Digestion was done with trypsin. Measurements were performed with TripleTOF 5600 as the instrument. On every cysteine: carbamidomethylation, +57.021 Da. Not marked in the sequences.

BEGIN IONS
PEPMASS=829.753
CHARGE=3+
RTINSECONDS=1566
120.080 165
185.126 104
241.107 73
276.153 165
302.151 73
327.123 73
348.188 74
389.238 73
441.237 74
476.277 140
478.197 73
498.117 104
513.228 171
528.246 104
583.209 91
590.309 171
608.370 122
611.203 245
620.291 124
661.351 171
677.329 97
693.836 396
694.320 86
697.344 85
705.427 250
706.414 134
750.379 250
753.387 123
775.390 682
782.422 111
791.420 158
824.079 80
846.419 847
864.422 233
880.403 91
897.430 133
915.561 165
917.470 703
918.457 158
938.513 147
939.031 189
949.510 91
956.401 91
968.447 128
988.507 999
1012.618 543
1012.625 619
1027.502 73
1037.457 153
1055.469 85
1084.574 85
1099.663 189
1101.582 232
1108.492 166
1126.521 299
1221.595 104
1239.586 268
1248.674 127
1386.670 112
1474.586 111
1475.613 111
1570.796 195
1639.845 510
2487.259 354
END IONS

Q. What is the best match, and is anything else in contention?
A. ALYGGTGNYASALFLAAANANSLEK (0.99)

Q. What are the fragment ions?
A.
mz,ion
120.080,imm(F)
185.126,b2+
276.153,y2+
348.188,b3+
389.238,y3+
476.277,y4+
590.309,y5+
661.351,y6+
775.390,y7+
824.079,prec-NH3+++
846.419,y8+
917.470,y9+
968.447,b10+
988.507,y10+
1037.457,b11-H2O+
1055.469,b11+
1084.574,y11-NH3+
1101.582,y11+
1108.492,b12-H2O+
1126.521,b12+
1221.595,b13-H2O+
1239.586,b13+
1248.674,y12+
1386.670,b14+
1570.796,b16+
2487.259,prec+